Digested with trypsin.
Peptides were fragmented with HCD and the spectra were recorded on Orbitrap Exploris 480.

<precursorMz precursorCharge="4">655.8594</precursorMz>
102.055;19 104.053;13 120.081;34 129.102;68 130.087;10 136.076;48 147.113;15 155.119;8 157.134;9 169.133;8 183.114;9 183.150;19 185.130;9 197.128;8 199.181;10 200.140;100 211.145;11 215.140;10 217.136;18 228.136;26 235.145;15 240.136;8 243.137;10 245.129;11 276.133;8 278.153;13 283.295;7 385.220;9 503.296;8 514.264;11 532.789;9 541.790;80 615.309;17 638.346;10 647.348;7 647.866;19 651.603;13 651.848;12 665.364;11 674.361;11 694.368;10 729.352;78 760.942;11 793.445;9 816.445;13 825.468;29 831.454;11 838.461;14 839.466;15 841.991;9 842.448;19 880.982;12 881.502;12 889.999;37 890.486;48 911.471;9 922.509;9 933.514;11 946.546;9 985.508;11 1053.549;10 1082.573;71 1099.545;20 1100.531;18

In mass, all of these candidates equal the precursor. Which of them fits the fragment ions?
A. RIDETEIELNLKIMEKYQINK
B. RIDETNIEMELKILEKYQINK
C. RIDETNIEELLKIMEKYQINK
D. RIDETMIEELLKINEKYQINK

Choice C, RIDETNIEELLKIMEKYQINK.

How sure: 99%
Peak annotations:
102.055 → E immonium
104.053 → M immonium
129.102 → y1-H2O
130.087 → y1-NH3
136.076 → Y immonium
147.113 → y1
243.137 → y4-NH3++
385.220 → b3
514.264 → b4
615.309 → b5
647.866 → y10++
651.603 → parent-NH3++++
651.848 → parent-NH3++++ iso1
665.364 → y5
729.352 → b6
760.942 → y12++
793.445 → y6
825.468 → y13++
842.448 → b7
880.982 → y14-H2O++
889.999 → y14++
922.509 → y7
946.546 → y15++
1053.549 → y8
1100.531 → b9